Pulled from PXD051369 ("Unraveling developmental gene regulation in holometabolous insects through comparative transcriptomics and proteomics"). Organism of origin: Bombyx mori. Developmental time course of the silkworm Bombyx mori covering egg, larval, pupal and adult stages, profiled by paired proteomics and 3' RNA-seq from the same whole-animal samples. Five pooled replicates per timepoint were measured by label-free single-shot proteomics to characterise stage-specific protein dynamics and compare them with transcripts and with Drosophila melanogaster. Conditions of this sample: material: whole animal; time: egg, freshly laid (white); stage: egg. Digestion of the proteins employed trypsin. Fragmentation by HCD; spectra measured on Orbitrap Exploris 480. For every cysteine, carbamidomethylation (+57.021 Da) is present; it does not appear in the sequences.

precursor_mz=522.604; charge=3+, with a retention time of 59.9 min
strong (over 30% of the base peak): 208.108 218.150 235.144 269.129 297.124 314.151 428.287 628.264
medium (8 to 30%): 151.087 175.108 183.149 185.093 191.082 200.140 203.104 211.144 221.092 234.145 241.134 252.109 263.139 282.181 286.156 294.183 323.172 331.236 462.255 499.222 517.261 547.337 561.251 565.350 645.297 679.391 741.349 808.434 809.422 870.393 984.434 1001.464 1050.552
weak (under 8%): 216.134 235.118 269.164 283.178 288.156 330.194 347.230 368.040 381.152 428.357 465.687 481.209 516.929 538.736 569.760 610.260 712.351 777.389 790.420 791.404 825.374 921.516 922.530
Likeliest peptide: none found
Precursor neutral mass: 1564.790 Da